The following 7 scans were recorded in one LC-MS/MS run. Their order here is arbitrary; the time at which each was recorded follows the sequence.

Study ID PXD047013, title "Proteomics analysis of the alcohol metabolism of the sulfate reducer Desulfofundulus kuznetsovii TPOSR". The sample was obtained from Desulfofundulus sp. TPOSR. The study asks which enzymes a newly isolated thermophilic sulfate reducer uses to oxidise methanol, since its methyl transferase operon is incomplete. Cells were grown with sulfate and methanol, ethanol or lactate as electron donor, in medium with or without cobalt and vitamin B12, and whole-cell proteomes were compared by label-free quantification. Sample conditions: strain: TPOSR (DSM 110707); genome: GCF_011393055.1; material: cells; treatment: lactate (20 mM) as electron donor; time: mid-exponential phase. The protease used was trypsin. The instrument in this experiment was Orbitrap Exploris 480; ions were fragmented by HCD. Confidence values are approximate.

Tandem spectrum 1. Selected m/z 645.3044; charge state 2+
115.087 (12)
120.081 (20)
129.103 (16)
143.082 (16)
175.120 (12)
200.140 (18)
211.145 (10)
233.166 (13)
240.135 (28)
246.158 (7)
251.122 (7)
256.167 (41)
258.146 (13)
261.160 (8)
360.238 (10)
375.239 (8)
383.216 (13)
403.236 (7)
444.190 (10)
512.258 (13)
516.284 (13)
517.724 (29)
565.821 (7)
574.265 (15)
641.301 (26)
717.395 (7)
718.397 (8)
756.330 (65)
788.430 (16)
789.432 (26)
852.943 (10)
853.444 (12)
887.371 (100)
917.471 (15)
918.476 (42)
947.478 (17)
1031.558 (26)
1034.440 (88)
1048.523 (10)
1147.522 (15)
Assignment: AALFMDEEHAR
ID confidence: 0.99
Ions assigned: 115.087 a2, 120.081 imm. F, 143.082 b2, 175.120 y1, 233.166 int(LF-CO), 246.158 y2, 256.167 b3, 261.160 int(LF), 375.239 a4, 383.216 y3, 403.236 b4, 444.190 y7^2, 512.258 y4, 517.724 y8^2, 574.265 y9^2, 641.301 y5, 756.330 y6, 887.371 y7, 1034.440 y8, 1147.522 y9
Probable second peptide in the scan: GTVIEAELDKGR (2+), giving 258.146 b3, 360.238 y3, 717.395 y6, 788.430 y7, 917.471 y8
Recorded at 19.6 min

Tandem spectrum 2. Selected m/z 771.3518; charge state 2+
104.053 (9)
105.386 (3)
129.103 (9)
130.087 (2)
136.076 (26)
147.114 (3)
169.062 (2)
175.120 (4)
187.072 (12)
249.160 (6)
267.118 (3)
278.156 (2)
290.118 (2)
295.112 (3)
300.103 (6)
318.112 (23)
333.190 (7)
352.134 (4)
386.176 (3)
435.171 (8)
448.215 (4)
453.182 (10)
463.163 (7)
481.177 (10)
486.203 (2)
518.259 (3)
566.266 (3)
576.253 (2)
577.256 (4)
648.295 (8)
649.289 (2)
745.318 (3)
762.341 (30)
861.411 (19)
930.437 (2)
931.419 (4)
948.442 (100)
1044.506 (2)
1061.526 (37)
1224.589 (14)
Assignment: EGMYISVNAEDASR
ID confidence: 0.99
Ions assigned: 104.053 imm. M, 136.076 imm. Y, 169.062 b2-H2O, 175.120 y1, 187.072 b2, 267.118 int(MY-CO), 290.118 a3, 295.112 int(MY), 300.103 b3-H2O, 318.112 b3, 333.190 y3, 352.134 int(GMY), 448.215 y4, 453.182 a4, 463.163 b4-H2O, 481.177 b4, 576.253 b5-H2O, 577.256 y5, 648.295 y6, 745.318 y7-NH3, 762.341 y7, 861.411 y8, 930.437 y9-H2O, 931.419 y9-NH3, 948.442 y9, 1044.506 y10-NH3, 1061.526 y10, 1224.589 y11
Recorded at 25.4 min

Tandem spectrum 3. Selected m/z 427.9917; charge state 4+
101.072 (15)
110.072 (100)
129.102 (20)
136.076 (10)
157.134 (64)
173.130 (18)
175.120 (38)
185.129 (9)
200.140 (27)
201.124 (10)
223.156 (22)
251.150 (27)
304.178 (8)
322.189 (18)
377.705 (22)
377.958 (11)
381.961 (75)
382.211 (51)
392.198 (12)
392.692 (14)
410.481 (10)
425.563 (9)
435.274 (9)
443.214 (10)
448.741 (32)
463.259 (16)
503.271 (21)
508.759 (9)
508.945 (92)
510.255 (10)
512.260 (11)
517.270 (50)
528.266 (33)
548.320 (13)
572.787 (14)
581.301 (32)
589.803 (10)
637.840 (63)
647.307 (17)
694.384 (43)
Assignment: ALHLLQHLRDEAHR
ID confidence: 0.99
Ions assigned: 101.072 imm. Q, 110.072 imm. H, 157.134 a2, 175.120 y1, 185.129 b2, 223.156 int(LH-CO), 251.150 int(LH), 304.178 b3-H2O, 322.189 b3, 381.961 y12^4, 382.211 y12^4+i, 392.198 y6^2, 425.563 y10^3, 435.274 b4, 448.741 y7^2, 463.259 y11^3, 508.759 y8-NH3^2, 508.945 y12^3, 512.260 y4, 517.270 y8^2, 572.787 y9-NH3^2, 581.301 y9^2, 637.840 y10^2, 694.384 y11^2
Recorded at 19.0 min

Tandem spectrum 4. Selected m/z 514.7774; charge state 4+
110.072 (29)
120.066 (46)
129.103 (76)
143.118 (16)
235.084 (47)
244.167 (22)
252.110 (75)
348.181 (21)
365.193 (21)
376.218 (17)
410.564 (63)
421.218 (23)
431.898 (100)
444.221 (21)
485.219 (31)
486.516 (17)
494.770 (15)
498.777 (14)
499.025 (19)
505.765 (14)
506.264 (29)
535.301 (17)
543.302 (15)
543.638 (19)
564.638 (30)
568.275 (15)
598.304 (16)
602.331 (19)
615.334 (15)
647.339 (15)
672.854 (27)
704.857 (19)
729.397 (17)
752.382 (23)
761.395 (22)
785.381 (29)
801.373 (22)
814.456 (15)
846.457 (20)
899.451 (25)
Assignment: NHLGLIDERAGKGPIYM(ox)R
ID confidence: 0.99
Ions assigned: 110.072 imm. H, 235.084 b2-NH3, 252.110 b2, 348.181 y5^2, 365.193 b3, 421.218 y3-CH4SO, 431.898 y11^3, 485.219 y3, 498.777 precursor-CH4SO^4, 499.025 precursor-CH4SO^4+i, 535.301 b5, 564.638 y15^3, 598.304 y4, 602.331 y16^3, 647.339 y11^2, 672.854 b13-NH3^2, 704.857 y12^2, 729.397 y13-CH4SO^2, 752.382 y6, 761.395 y13^2, 814.456 y15-CH4SO^2, 846.457 y15^2
Recorded at 18.6 min

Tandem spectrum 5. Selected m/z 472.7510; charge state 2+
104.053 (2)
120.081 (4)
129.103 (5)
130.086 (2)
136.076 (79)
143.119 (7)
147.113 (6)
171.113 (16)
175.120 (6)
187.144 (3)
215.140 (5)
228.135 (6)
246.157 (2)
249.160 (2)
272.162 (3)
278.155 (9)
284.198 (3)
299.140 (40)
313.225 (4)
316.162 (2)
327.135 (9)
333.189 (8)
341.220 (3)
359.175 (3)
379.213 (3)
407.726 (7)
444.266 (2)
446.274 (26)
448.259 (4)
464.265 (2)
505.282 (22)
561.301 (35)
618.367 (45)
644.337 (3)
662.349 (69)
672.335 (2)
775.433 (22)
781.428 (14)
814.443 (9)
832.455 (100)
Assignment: YYIGGLMK
ID confidence: 0.99
Ions assigned: 104.053 imm. M, 129.103 y1-H2O, 130.086 y1-NH3, 136.076 imm. Y, 147.113 y1, 228.135 int(IGG), 278.155 y2, 299.140 a2, 327.135 b2, 341.220 int(IGGL), 359.175 int(GGLM), 448.259 y4, 505.282 y5, 618.367 y6, 781.428 y7
Recorded at 27.4 min

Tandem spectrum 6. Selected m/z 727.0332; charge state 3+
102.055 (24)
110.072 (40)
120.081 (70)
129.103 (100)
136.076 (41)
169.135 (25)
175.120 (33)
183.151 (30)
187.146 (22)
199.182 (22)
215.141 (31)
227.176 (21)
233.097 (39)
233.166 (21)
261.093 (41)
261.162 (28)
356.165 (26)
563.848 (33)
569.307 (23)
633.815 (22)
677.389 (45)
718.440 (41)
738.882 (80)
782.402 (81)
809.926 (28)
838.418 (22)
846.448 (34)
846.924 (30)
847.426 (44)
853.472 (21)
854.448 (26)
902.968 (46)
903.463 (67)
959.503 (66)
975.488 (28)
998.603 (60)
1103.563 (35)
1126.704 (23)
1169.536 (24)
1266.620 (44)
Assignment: EMILESPIYQEWVKEER
ID confidence: 0.99
Ions assigned: 102.055 a1, 136.076 imm. Y, 175.120 y1, 199.182 int(IL-CO), 227.176 int(IL), 233.097 a2, 261.093 b2, 356.165 b3-H2O, 633.815 y9^2, 738.882 y11^2, 782.402 y12^2, 838.418 y13-NH3^2, 846.448 y6, 846.924 y13^2, 847.426 y13^2+i, 903.463 y14^2, 975.488 y7, 1103.563 y8, 1266.620 y9
Recorded at 39.7 min

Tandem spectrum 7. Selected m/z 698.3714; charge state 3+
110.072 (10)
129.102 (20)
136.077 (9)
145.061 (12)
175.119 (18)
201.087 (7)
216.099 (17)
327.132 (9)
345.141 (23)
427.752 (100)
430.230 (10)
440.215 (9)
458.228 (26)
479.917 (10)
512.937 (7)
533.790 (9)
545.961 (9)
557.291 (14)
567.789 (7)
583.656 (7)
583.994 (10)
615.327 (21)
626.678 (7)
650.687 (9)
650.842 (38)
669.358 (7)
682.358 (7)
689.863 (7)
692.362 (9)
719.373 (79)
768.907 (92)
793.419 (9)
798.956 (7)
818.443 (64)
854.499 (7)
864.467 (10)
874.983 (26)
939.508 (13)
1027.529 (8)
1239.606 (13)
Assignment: SGAELVVHAYPDGRAPGLQR
ID confidence: 0.99
Ions assigned: 110.072 imm. H, 136.077 imm. Y, 145.061 b2, 175.119 y1, 201.087 int(AE), 216.099 b3, 327.132 b4-H2O, 345.141 b4, 427.752 y8^2, 430.230 a5, 440.215 b5-H2O, 458.228 b5, 533.790 y10^2, 557.291 b6, 615.327 y11^2, 650.842 y12^2, 669.358 y19^3, 692.362 precursor-H2O^3, 719.373 y13^2, 768.907 y14^2, 793.419 b8, 818.443 y15^2, 854.499 y8, 864.467 b9, 874.983 y16^2, 939.508 y17^2, 1027.529 b10, 1239.606 b12
Recorded at 21.0 min